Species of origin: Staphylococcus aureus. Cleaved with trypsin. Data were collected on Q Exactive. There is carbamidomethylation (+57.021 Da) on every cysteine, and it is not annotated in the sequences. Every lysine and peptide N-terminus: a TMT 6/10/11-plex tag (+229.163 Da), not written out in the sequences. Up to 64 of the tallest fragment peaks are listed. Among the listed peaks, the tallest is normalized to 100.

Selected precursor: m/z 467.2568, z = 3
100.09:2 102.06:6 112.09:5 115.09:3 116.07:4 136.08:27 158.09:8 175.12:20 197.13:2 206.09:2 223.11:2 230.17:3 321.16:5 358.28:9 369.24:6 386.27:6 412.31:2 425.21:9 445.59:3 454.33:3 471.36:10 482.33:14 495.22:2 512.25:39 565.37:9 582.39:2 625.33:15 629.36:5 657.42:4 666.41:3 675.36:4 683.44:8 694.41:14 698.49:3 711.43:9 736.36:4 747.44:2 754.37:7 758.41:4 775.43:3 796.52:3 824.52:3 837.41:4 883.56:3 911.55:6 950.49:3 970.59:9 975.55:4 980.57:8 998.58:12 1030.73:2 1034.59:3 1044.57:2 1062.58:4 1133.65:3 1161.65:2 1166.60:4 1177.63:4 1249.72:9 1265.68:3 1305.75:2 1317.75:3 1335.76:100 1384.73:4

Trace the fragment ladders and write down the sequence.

The precursor m/z of 467.2568 at charge 3+ translates to a neutral mass of 1398.749 Da.

The y-ion series, read from the C-terminus, with a start of 19.018 (water plus a proton):
y1 175.12: +156.10 = R
y3 425.21: +250.09 = a gap that fits S + Y (order open)
y4 512.25: +87.04 = S
y5 625.33: +113.08 = L/I
y6 754.37: +129.04 = E
Going from the last y ion to the whole peptide (MH+): 645.39 = a stretch that the mass alone does not identify

b series, read from the N-terminus, beginning at a proton (1.007):
b1 386.27: +385.26 = R with the terminal +229.16
b 775.43: +389.16 = a stretch that the mass alone does not identify
b 975.55: +200.12 = a gap that fits L/I + S, or T + V (order open)
b 1062.58: +87.03 = S
The whole peptide (MH+ - H2O) lies 319.17 above the last b ion, matching a gap that fits R + Y (order open)

From b 386.27, y 754.37 and the neutral mass: 260.12 = a gap that fits L/I + M(+15.99), or P + Y (order open)
From b 1062.58, y 175.12 and the neutral mass: 163.06 = Y

Partial sequence: R(260.12 Da)ELSSYR. Any L could be I.

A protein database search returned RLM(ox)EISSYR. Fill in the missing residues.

- LM(ox): calculated 260.119, observed 260.12
The peptide's calculated mass is 1398.749 Da.

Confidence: secure, 99%
What each peak is:
y1 175.12
y3 425.21
y4 512.25
y5 625.33
y6 754.37
b1 386.27
b4 775.43
b6 975.55
b7 1062.58
y1-NH3 158.09
y2-NH3 321.16
y4-NH3 495.22
y6-H2O 736.36
y7-CH4SO 837.41
y8-CH4SO 950.49
b2-NH3 482.33
b3-CH4SO 582.39
b3-NH3 629.36
b4-CH4SO 711.43
b4-NH3 758.41
b5-CH4SO 824.52
b6-CH4SO 911.55
b7-CH4SO 998.58
b7-H2O 1044.57
b8-CH4SO 1161.65
a1 358.28
a2 471.36
a4 747.44
a7 1034.59
imm E 102.06
imm R-NH3 112.09
imm Y 136.08
intact tag 230.17